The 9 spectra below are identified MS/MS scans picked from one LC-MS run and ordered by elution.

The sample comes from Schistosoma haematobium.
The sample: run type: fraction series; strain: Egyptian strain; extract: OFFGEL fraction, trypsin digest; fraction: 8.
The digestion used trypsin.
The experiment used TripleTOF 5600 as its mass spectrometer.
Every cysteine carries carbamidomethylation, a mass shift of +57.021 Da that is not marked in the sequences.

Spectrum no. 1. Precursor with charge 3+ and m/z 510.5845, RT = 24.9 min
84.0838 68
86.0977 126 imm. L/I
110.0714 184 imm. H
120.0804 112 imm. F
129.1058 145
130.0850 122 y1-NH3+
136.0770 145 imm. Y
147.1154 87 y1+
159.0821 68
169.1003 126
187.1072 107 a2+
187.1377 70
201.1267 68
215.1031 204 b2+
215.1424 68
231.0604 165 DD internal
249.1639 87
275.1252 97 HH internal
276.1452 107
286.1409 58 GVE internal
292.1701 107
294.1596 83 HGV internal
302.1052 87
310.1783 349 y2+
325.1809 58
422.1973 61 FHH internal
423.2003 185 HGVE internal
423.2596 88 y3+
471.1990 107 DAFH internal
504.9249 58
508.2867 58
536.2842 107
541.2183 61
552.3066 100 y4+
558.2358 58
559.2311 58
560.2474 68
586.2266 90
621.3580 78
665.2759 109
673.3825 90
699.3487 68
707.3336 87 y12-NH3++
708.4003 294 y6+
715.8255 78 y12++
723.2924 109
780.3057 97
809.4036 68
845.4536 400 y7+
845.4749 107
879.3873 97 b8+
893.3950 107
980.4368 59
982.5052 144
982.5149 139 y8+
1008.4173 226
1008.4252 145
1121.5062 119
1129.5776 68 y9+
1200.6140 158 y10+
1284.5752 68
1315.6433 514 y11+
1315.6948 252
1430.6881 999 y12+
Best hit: VDDAFHHGVEIYK [near certain]
Theoretical neutral mass: 1528.7310 Da; Precursor mass error: +0.4 ppm; Neutral mass: 1528.732 Da

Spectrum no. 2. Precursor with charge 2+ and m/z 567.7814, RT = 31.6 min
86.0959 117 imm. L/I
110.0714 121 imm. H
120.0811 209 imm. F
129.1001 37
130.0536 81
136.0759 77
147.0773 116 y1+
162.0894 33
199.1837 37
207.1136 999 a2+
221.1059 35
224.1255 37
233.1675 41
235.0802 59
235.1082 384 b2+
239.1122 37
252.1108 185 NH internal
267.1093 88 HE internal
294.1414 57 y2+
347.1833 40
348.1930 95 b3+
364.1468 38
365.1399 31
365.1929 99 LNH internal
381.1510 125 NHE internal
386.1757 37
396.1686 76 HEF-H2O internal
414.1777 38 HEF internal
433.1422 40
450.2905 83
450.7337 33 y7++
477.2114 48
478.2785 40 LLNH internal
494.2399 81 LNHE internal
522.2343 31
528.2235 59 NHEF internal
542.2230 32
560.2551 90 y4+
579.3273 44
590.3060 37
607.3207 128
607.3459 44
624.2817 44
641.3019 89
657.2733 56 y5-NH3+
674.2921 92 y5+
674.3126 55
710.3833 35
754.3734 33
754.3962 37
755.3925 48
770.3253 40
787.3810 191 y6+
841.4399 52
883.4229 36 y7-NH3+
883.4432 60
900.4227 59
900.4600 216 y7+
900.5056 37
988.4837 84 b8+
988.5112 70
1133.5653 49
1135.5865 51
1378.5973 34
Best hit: SFLLNHEFQ [near certain]
Theoretical neutral mass: 1133.5506 Da; Precursor mass error: -2.0 ppm; Neutral mass: 1133.548 Da

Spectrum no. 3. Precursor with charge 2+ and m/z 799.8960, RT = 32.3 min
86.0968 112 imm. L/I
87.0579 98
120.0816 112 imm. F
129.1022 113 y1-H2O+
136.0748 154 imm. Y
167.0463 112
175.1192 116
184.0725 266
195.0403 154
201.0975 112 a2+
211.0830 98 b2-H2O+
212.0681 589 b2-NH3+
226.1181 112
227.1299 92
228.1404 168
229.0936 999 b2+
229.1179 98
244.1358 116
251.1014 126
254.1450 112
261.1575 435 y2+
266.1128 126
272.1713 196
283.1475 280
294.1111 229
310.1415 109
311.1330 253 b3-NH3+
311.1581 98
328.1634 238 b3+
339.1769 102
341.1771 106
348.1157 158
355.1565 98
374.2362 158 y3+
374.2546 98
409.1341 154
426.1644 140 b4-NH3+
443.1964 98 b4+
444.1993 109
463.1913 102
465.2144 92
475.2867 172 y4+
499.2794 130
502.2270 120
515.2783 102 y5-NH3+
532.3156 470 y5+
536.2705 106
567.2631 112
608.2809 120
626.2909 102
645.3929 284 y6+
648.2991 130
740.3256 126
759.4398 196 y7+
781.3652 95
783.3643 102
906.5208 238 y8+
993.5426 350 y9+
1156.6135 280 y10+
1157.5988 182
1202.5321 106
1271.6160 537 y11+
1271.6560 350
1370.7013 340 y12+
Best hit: NNVDYSFNLGTINK [near certain]
Theoretical neutral mass: 1597.7736 Da; Precursor mass error: +2.4 ppm; Neutral mass: 1597.777 Da

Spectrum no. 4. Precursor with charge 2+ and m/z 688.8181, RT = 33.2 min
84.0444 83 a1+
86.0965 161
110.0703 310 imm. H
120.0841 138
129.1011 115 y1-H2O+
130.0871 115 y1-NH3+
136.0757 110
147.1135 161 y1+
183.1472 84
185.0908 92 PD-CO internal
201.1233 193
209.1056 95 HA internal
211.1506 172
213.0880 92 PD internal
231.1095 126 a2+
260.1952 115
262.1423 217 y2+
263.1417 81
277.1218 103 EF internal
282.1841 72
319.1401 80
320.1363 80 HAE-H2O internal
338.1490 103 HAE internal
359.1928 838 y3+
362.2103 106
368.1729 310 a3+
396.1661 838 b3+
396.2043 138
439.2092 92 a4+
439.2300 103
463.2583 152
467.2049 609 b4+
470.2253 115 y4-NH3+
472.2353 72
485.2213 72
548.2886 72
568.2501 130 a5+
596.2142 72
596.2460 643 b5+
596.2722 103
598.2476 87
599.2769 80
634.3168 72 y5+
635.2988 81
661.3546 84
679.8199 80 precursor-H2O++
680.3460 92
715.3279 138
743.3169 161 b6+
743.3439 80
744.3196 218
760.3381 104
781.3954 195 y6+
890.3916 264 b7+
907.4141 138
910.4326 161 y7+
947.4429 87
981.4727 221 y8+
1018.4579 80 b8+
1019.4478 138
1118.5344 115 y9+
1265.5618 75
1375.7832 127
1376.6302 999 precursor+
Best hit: [-17.0265]-QFHAEFFQPDK [near certain]
Theoretical neutral mass: 1375.6197 Da; Precursor mass error: +1.4 ppm; Neutral mass: 1375.622 Da

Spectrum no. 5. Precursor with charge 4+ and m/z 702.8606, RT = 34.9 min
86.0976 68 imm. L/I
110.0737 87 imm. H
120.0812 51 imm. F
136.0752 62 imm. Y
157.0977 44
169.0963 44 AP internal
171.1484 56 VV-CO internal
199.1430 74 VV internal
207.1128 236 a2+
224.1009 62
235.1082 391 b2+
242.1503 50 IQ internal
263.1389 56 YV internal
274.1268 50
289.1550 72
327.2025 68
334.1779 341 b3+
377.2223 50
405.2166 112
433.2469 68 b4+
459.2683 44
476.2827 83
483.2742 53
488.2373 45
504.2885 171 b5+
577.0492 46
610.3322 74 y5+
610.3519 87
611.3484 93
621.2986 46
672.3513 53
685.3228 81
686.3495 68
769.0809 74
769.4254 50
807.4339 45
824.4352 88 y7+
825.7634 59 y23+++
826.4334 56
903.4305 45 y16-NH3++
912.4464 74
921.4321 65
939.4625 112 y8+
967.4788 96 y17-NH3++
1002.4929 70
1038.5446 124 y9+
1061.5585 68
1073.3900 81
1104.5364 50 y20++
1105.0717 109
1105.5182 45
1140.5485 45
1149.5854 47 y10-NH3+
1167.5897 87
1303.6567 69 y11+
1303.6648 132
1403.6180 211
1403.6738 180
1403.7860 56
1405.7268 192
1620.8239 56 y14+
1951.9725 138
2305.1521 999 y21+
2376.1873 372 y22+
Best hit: AYVVAPSGIQSDAFVHQVDVDQHAVR [very likely]
Theoretical neutral mass: 2807.3991 Da; Precursor mass error: +5.1 ppm; Neutral mass: 2807.413 Da

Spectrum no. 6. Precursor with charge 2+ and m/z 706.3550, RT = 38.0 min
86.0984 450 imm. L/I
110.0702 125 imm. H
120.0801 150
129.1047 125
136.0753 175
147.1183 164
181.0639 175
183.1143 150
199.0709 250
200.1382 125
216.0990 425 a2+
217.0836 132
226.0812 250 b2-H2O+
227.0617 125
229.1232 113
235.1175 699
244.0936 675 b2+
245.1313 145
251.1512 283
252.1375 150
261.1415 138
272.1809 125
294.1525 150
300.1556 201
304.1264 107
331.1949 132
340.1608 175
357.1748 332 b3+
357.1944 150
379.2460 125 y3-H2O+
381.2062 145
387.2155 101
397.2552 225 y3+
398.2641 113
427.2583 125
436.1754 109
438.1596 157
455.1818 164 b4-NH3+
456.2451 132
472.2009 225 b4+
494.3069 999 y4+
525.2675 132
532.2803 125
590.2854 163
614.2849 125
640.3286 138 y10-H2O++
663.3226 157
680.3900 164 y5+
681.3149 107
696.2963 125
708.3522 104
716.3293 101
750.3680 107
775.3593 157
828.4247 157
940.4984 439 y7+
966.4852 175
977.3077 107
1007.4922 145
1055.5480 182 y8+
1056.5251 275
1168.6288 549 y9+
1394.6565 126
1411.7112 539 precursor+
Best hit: NELDLM[+15.9949]WPHLK [near certain]
Theoretical neutral mass: 1410.6966 Da; Precursor mass error: -0.8 ppm; Neutral mass: 1410.695 Da

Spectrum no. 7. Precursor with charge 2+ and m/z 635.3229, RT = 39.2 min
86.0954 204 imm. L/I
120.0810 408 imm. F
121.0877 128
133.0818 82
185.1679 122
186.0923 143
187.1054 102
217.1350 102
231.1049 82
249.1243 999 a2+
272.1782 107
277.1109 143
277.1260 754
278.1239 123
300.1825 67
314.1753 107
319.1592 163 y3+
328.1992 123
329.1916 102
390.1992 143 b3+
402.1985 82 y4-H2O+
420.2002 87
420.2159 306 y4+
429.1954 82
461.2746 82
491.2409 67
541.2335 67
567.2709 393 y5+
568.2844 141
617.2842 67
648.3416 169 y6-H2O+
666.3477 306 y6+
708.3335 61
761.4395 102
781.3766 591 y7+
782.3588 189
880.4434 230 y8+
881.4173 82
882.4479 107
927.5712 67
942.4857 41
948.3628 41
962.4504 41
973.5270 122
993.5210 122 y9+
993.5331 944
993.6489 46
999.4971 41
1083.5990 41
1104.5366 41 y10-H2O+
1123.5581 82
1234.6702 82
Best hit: FELVDVFTGDK [near certain]
Theoretical neutral mass: 1268.6289 Da; Precursor mass error: +1.9 ppm; Neutral mass: 1268.631 Da

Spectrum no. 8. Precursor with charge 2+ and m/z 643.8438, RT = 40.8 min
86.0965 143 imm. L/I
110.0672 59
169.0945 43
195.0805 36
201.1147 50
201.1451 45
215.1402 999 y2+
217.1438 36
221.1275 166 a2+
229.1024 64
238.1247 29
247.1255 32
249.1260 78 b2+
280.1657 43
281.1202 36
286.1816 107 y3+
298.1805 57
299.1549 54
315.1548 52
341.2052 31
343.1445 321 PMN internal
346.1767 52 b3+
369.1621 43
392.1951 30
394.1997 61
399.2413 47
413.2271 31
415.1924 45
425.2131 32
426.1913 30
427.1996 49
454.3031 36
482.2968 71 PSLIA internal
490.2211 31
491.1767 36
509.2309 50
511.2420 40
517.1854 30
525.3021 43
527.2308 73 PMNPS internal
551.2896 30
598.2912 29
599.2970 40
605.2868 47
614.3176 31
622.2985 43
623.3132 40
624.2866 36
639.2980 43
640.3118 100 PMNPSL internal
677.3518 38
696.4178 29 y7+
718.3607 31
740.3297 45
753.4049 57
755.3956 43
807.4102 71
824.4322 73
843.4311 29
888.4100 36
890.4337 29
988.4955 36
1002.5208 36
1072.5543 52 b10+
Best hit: TFPMNPSLIAPV [very likely]
Theoretical neutral mass: 1285.6740 Da; Precursor mass error: -0.8 ppm; Protein: Tektin (TEKT3_2, A0A922IKP8); Organism: Schistosoma haematobium; Neutral mass: 1285.673 Da

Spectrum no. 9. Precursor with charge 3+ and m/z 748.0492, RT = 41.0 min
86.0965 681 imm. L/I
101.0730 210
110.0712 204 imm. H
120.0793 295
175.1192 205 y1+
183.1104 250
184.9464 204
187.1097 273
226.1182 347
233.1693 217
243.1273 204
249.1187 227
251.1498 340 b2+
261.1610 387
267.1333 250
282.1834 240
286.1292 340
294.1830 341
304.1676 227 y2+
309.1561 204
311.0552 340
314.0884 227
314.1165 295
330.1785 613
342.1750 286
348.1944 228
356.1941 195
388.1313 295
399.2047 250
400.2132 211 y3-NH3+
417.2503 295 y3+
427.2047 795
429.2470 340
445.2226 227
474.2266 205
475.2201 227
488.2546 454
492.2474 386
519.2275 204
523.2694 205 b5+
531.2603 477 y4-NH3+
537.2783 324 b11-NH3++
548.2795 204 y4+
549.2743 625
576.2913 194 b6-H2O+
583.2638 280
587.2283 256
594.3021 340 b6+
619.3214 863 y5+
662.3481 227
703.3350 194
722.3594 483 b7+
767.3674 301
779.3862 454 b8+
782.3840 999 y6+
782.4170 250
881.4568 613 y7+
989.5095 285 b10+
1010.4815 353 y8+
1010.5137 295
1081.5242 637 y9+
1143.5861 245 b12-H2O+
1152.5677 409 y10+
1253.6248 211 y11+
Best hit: LHGQSAQGPLTAAEVYAMLER [near certain]
Theoretical neutral mass: 2241.1212 Da; Precursor mass error: +2.0 ppm; Neutral mass: 2241.126 Da